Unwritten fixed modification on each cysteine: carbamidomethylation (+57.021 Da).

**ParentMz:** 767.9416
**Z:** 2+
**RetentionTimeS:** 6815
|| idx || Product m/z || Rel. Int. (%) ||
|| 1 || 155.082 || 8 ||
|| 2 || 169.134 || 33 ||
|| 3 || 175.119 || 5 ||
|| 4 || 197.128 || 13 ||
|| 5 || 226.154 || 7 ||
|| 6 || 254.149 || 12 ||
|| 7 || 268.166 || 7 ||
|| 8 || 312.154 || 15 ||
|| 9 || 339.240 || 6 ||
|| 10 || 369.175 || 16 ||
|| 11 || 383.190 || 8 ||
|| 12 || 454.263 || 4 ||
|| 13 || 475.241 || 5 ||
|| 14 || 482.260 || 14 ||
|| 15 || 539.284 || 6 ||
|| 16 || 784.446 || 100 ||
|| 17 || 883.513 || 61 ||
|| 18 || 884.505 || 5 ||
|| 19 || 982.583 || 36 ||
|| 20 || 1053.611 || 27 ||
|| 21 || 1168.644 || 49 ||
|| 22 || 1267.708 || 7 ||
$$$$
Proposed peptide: IGPVDAVVPLVGGWR (secure)
Error: +1.2 ppm
Share of listed intensity explained: 95%
Residues the ladder does not order: I1-P3, P9-V11, G12-W14
Identified fragments:
  155.082 GP internal
  169.134 PV-28 internal
  175.119 y1
  197.128 PV internal
  254.149 GPV internal
  268.166 b3
  312.154 PVD internal
  369.175 GPVD internal
  383.190 PVDA internal
  454.263 a5
  475.241 y4
  482.260 b5
  784.446 y7
  883.513 y8
  982.583 y9
  1053.611 y10
  1168.644 y11
  1267.708 y12

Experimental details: Species of origin: Microbacterium sp. Conditions of this sample: strain: Viu2A. The protein sample was treated with trypsin for digestion. Acquisition instrument: Q Exactive HF.